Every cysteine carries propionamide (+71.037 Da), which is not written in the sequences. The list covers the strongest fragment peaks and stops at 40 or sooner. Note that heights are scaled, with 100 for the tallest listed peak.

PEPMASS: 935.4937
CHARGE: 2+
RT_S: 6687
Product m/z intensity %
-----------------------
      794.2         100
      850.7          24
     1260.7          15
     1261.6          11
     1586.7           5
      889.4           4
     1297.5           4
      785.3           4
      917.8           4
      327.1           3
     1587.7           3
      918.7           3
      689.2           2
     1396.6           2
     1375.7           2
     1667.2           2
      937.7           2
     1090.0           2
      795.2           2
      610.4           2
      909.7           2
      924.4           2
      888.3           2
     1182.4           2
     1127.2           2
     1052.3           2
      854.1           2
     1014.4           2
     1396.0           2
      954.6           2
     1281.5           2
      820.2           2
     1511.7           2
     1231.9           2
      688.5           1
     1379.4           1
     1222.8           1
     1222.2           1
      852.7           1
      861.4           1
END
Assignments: 888.3 -> y9 | 1260.7 -> y12 +PFQ | 1375.7 -> y13 +D | 1586.7 -> y15 +PN | 794.2 -> y15++ | 850.7 -> y16++ +L | 610.4 -> b6 | 1297.5 -> b12 | 1396.6 -> b13 +V | 689.2 -> b7-H2O | 1261.6 -> y12 M+1 | 1587.7 -> y15 M+1
ID: GILPNDPFQSIDVNGVGK 99%
Error: +5.1 ppm
Explained intensity: 75%
Observed mass: 1868.973 Da
Residues whose order the peaks leave open: G1-I2, P4-N5, P7-Q9, S10-D12, N14-K18

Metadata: The sample derives from Eubacterium maltosivorans. The sample: material: cells; time: late exponential phase. Enzyme used for proteolysis: trypsin. Which instrument and fragmentation? LTQ Orbitrap and CID. Fragment tolerance: 0.5 m/z.